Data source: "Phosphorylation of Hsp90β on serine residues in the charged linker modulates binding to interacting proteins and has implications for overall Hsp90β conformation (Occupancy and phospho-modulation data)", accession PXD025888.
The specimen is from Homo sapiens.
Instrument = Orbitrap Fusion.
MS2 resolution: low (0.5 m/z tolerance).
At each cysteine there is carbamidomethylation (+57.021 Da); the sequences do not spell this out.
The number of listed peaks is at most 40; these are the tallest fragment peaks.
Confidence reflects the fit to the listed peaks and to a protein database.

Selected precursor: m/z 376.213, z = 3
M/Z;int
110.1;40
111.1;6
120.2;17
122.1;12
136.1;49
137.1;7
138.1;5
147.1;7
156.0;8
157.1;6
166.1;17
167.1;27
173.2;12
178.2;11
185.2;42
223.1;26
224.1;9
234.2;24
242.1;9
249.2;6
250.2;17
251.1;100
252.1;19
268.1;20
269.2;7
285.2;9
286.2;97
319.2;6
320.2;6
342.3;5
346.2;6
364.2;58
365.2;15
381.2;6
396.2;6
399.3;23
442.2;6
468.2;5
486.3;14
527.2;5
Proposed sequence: LHLYNSLTR[+10.0083] (secure, 99%)
Modified residues: a heavy SILAC label on R9; Formula: C44[13C]6H81N11[15N]4O14; Bond coverage: 7 of 8; Protein: Cysteine--tRNA ligase, cytoplasmic (CARS1, P49589); Position in protein: 29-37; Precursor neutral mass: 1125.617 Da; Residues whose order the peaks leave open: L1-H2
Annotation: 110.1 -> Imm-H; 136.1 -> Imm-Y; 167.1 -> y1-H2O; 185.2 -> y1; 223.1 -> a2; 251.1 -> b2; 268.1 -> y2-H2O; 286.2 -> y2; 346.2 -> b3-H2O; 364.2 -> b3; 365.2 -> b3 M+1; 381.2 -> y3-H2O; 399.3 -> y3; 486.3 -> y4; 527.2 -> b4